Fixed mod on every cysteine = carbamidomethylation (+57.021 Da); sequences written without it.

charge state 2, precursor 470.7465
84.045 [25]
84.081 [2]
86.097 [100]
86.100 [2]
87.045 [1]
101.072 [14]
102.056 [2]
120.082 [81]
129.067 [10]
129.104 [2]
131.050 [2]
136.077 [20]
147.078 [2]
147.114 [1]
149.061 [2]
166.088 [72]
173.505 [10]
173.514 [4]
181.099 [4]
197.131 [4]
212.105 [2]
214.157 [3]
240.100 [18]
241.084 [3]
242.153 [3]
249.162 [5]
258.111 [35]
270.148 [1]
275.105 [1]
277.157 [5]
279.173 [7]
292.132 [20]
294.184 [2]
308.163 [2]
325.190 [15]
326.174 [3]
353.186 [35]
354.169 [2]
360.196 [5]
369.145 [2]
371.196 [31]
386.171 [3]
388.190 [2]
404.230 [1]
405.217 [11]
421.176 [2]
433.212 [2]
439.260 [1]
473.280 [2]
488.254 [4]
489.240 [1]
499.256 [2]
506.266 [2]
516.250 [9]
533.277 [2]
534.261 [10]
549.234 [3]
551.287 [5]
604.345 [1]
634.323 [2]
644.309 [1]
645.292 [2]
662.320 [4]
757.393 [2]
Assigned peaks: 84.045 = Imm-E-H2O | 86.097 = Imm-L/I | 101.072 = Imm-Q | 102.056 = a1 | 120.082 = Imm-F | 136.077 = Imm-Y | 166.088 = y1 | 214.157 = internal QI-CO | 240.100 = b2-H2O | 241.084 = b2-NH3 | 242.153 = internal QI | 249.162 = internal IY-CO | 258.111 = b2 | 277.157 = internal IY | 279.173 = y2 | 292.132 = internal YQ | 353.186 = b3-H2O | 354.169 = b3-NH3 | 371.196 = b3 | 405.217 = internal QIY | 506.266 = a4 | 516.250 = b4-H2O | 533.277 = internal QIYQ | 534.261 = b4 | 634.323 = a5 | 644.309 = b5-H2O | 645.292 = b5-NH3 | 662.320 = b5 | 757.393 = b6-H2O
Potential peptides: {"EQIYQIF": 0.98}
Modifications: none | Elemental formula: C45H65N9O13 | Precursor error: +8.8 ppm | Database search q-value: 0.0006 | Termini: one end was not made by the enzyme | Order not shown by the fragments: E1-Q2

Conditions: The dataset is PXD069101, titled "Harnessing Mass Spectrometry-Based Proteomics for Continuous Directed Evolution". The biological material was derived from Saccharomyces cerevisiae. Sample conditions: method: nano C18 LC, Orbitrap Fusion DDA, label-free. Proteins were digested with trypsin. The fragments were produced by HCD.